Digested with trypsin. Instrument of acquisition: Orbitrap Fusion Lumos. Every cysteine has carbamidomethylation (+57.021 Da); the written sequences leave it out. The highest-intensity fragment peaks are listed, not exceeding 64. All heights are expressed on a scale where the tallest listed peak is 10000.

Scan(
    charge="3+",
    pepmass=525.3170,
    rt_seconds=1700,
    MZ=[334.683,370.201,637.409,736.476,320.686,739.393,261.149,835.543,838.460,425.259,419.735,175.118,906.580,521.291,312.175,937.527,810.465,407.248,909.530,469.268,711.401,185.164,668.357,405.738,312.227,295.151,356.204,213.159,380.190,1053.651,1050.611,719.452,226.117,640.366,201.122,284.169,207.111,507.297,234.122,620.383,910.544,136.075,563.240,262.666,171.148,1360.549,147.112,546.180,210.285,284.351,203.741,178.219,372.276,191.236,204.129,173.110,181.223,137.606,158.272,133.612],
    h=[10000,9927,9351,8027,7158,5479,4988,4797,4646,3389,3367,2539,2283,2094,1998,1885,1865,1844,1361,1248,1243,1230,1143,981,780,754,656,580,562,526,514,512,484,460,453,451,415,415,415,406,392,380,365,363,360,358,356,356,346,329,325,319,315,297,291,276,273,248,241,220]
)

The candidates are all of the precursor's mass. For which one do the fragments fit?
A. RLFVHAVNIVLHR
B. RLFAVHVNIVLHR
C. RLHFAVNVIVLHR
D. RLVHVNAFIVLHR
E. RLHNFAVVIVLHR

E. How many b and y ions match? 8 for A, 8 for B, 13 for C, 8 for D and 22 for E.

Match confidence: almost certain, 99%
Annotated peaks:
334.683  b5++
370.201  b6++
637.409  y5
736.476  y6
739.393  b6
261.149  b4++
835.543  y7
838.460  b7
425.259  y3
419.735  b7++
175.118  y1
906.580  y8
521.291  b4
312.175  y2
937.527  b8
810.465  a7
407.248  b3
909.530  a8
469.268  b8++
711.401  a6
185.164  internal-VI-CO
668.357  b5
312.227  internal-VVI
295.151  y2-NH3
213.159  internal-VI
1053.651  y9
1050.611  b9
719.452  y6-NH3
640.366  a5
507.297  y4-NH3
620.383  y5-NH3
262.666  y4++
204.129  b3++